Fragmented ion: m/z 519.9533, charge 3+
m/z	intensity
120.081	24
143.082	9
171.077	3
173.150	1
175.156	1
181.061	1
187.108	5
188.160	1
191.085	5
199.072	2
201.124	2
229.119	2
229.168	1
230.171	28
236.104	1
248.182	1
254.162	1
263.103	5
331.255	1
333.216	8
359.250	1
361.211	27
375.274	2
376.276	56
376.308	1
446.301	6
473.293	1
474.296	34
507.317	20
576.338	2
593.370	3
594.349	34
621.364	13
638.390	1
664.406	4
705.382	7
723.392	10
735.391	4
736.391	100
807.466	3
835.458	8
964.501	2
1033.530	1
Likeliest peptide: [TMT6plex]-MIFDVESMK[TMT6plex]
Assignment confidence: 99%
Also possible: none in contention
Chemical formula: C64[13C]8H118N12[15N]2O19S2
Theoretical neutral mass: 1556.8348 Da
Error: +2.1 ppm
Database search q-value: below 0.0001
Measured neutral mass: 1556.838 Da
Residues whose order the peaks leave open: none
Identified fragments:
120.081	24	imm(F)
143.082	9	?
171.077	3	?
173.150	1	?
175.156	1	?
181.061	1	?
187.108	5	?
188.160	1	?
191.085	5	?
199.072	2	?
201.124	2	internal VE-CO
229.119	2	internal VE
229.168	1	?
230.171	28	cleaved tag
236.104	1	?
248.182	1	?
254.162	1	y2²⁺
263.103	5	internal FD
331.255	1	?
333.216	8	a1
359.250	1	y1-NH3
361.211	27	b1
375.274	2	?
376.276	56	y1
376.308	1	?
446.301	6	a2
473.293	1	?
474.296	34	b2
507.317	20	y2
576.338	2	y3-H2O
593.370	3	a3
594.349	34	y3
621.364	13	b3
638.390	1	?
664.406	4	?
705.382	7	y4-H2O
723.392	10	y4
735.391	4	?
736.391	100	b4
807.466	3	a5
835.458	8	b5
964.501	2	b6
1033.530	1	b7-H2O

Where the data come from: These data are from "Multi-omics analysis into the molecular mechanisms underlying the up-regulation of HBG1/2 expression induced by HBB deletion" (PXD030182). The sample was sourced from Homo sapiens. Experimental condition: strain: HUDEP2; material: cells; mixed conditions: wild type and HBB knockout. Protein cleavage by trypsin. Recorded with HCD fragmentation (instrument: LTQ Orbitrap).